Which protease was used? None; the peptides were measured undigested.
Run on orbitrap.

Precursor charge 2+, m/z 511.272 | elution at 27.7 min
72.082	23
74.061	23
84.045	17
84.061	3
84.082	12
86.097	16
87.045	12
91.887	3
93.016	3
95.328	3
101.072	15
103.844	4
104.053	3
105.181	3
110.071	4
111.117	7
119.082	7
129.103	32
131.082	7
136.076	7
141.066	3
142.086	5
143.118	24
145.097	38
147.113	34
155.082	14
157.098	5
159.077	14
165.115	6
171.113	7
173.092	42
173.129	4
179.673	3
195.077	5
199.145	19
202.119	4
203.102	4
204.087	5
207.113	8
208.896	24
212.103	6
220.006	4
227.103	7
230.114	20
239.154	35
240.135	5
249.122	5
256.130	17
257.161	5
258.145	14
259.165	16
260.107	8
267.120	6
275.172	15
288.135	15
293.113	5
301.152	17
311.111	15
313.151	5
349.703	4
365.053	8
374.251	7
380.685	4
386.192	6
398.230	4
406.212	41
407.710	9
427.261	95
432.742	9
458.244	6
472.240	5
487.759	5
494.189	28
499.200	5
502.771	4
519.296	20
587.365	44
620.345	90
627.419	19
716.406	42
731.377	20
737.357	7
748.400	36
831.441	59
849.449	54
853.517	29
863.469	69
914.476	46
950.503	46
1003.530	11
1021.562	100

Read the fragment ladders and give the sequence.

The neutral mass is 1020.529 Da for the 2+ precursor at m/z 511.272.

Reading the y ions from the C-terminus, with water plus a proton (19.018) as the start:
y1 147.113: +128.095 = K
y2 275.172: +128.059 = Q
y3 406.212: +131.040 = M
y4 519.296: +113.084 = L/I
y5 620.345: +101.049 = T
y6 748.400: +128.055 = Q
y7 849.449: +101.049 = T
y8 950.503: +101.054 = T
What remains between the final y ion and the whole peptide (MH+)? 71.03 = A

The matched peptide reads ATTQTIMQK and has a calculated mass of 1020.527 Da. Caveat: nothing in these steps tells L from I.

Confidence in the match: firm
Ions assigned: y1 +K 147.113, y2 +Q 275.172, y3 +M 406.212, y4 +I 519.296, y5 +T 620.345, y6 +Q 748.400, y7 +T 849.449, y8 +T 950.503, b2 +AT 173.092, y1-H2O 129.103, y2-H2O 257.161, y2-NH3 258.145, y6-NH3 731.377, y7-H2O 831.441, b2-H2O 155.082, b3-H2O 256.130, a2 145.097, imm. T 74.061, imm. Q-NH3 84.045, imm. K-NH3 84.082, imm. L/I 86.097, imm. Q 101.072, imm. M 104.053
Likely also present: ASFENVRAK (2+), giving b2 159.077, y3 374.251, y5 587.365, y6 716.406, y7 863.469